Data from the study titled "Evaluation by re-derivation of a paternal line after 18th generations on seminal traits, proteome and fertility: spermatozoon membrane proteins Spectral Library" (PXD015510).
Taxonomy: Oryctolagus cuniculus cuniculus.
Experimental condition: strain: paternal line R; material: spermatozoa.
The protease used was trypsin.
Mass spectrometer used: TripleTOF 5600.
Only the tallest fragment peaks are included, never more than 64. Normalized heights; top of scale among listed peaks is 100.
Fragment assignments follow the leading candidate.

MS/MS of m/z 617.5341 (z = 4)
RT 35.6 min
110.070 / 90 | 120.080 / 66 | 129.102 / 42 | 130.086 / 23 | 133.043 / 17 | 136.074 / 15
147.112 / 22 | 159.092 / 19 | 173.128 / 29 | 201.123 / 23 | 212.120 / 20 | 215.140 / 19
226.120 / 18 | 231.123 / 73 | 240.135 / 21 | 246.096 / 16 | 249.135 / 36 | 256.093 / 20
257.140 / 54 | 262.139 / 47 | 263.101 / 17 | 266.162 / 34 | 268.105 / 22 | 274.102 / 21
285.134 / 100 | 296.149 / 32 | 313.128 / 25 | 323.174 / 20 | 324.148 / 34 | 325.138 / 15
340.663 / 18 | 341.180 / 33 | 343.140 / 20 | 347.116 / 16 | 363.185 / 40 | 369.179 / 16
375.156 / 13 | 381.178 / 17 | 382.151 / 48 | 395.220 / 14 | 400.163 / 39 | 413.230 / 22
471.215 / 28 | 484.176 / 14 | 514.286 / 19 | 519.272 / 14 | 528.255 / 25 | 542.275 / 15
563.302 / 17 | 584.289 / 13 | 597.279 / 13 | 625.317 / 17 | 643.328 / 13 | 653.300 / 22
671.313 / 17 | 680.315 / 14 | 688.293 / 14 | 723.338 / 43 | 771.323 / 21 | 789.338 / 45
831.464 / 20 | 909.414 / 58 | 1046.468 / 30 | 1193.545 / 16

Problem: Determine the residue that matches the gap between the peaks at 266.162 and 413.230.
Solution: A residue mass of 147.068, that of phenylalanine (F), matches the observed gap of 147.068.

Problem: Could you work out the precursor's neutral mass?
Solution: Applying (m/z − 1.00728) × 4 yields 2466.107 Da.

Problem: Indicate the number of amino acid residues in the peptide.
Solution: The peptide has 20 residues.

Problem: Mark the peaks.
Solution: 110.070: immonium H, 120.080: immonium F, 129.102: y1-H2O, 130.086: y1-NH3, 133.043: immonium C(cam), 147.112: y1, 159.092: immonium W, 249.135: b2-NH3, 256.093: EGS-H2O internal, 262.139: y2, 266.162: b2, 274.102: EGS internal, 363.185: y3, 395.220: b3-H2O, 400.163: HFD internal, 413.230: b3, 471.215: FHW internal, 484.176: HWC[+57.0215] internal, 528.255: b4, 563.302: y5, 597.279: y9^2+, 688.293: b5, 723.338: y6, 771.323: b6-H2O, 789.338: b6, 909.414: y7, 1046.468: y8, 1193.545: y9

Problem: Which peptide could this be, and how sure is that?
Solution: KHFDC[+57.0215]TVEGSIFHWC[+57.0215]SLTDK
Estimated confidence: 0.99
Other possibilities: none found

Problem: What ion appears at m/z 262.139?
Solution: At m/z 262.139 the ion is y2, which denotes the last 2 residues (DK), charge 1+.

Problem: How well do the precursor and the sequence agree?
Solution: From the calculated m/z, 617.5347, an error of -1.0 ppm follows.

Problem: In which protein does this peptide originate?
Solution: Epididymal protein 52 (EP52-c1, O97690), residues 392 to 411.

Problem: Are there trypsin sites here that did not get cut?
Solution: Count: 1. Location: after K1.